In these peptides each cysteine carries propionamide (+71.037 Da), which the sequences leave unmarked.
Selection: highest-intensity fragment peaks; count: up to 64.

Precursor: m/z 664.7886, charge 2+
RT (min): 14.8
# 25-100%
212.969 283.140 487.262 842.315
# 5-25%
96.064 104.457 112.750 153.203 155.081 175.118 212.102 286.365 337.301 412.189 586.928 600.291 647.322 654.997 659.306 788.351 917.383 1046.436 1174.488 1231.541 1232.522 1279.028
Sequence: PGGAEEEGDPSGAR, 99%
Mods: none; Elemental formula: C52H81N17O24; Theoretical neutral mass: 1327.5640 Da; Precursor error: -1.0 ppm; Intensity explained: 63%; Cleavages seen: 8 of 13; Protein: Ankyrin repeat and SAM domain-containing protein 1A (ANKS1A, A0A3Q1MSQ6); Residues: 616-629; Stretches of unproven order: P1-G2, G8-D9, P10-A13
Ion assignments:
  175.118 y1+
  487.262 y5+
  659.306 y7+
  788.351 y8+
  917.383 y9+
  1046.436 y10+
  1174.488 y12+
  155.081 b2+
  212.102 b3+
  283.140 b4+
  412.189 b5+
  842.315 b9+

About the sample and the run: Derived from Bos taurus. The enzyme used for digestion was trypsin. MS instrument: Q Exactive HF.